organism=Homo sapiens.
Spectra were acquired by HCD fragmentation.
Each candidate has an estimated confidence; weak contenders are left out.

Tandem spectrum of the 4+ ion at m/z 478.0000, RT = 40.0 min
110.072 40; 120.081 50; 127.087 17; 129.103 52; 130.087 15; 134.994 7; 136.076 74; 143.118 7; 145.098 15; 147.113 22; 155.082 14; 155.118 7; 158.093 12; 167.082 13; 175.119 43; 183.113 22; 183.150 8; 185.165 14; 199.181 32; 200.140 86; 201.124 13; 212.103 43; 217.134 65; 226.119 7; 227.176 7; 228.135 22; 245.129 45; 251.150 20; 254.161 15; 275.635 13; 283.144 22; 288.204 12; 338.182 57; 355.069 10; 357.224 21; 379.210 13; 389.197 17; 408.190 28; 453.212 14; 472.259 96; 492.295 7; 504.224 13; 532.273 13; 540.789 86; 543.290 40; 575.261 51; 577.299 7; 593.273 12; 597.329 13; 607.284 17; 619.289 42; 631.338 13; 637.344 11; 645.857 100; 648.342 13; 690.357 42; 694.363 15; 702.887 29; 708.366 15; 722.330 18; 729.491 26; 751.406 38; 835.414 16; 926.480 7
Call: PFYPNPLHPRPFPSSR 90%
Chemical formula: C91H129N25O21
Monoisotopic mass: 1907.9795 Da
Intensity explained: 54%
Bond coverage: 10 of 15
Protein match: F-box only protein 7 (FBXO7, Q9Y3I1)
Location: 423-438
Organism: Homo sapiens
Residues whose order the peaks leave open: P1-F2, P11-S15
Fragment assignments:
ion	m/z
H immonium	110.072
F immonium	120.081
Y immonium	136.076
y1-NH3+	158.093
y1+	175.119
int PN	212.103
a2+	217.134
b2+	245.129
int LH	251.150
int PR	254.161
b3+	408.190
y8++	472.259
b9++	532.273
y9++	540.789
y10++	597.329
b5+	619.289
y11-NH3++	637.344
y11++	645.857
y6+	690.357
y12-NH3++	694.363
y12++	702.887
y13++	751.406
y8-NH3+	926.480